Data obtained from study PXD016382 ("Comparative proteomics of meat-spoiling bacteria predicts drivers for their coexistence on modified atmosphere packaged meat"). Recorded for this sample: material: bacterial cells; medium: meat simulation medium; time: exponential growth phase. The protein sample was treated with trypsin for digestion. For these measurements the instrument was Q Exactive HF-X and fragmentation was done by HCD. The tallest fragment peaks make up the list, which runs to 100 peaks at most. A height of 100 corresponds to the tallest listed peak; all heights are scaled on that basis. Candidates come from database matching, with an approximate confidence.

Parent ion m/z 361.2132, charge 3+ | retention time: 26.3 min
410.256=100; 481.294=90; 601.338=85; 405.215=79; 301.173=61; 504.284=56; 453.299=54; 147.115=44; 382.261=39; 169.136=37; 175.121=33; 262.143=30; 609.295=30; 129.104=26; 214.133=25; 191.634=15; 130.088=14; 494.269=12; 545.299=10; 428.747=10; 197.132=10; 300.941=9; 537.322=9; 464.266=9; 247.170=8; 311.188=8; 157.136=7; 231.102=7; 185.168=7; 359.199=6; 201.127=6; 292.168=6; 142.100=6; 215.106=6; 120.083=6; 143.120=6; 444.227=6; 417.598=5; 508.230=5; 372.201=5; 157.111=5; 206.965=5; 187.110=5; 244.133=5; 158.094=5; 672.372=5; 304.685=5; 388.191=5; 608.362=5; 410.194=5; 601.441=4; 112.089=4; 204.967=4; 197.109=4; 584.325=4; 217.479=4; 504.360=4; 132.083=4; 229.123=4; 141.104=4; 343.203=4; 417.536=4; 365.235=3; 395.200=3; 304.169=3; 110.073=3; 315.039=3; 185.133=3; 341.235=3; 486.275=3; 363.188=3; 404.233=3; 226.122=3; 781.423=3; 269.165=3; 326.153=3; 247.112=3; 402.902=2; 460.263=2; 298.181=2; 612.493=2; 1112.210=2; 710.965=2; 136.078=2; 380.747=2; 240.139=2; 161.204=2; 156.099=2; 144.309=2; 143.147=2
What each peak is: Imm-R-NH3 (112.089), b3++ (156.099), y1-H2O (157.111), y1-NH3 (158.094), internal-PV-CO (169.136), y1 (175.121), b2-NH3 (197.109), internal-PV (197.132), internal-VT (201.127), b2 (214.133), internal-TE (231.102), y4-NH3++ (244.133), y5-H2O++ (292.168), internal-PVT (298.181), y5++ (301.173), y2 (304.169), b3 (311.188), a4 (382.261), y3-NH3 (388.191), y3 (405.215), b4 (410.256), a5 (453.299), b5-NH3 (464.266), b5 (481.294), y4-H2O (486.275), y4 (504.284), y5 (601.338), y6 (672.372)
Assignment: RGPVAPVTER
Est. probability: 0.99
Alternatives: none
Chemical formula: C46H80N16O14
Monoisotopic mass: 1080.6040 Da
Mass error: +12.7 ppm
Explained intensity: 65%
Cleavages seen: 8 of 9
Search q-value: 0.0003
Observed mass: 1080.618 Da
Order not shown by the fragments: R1-G2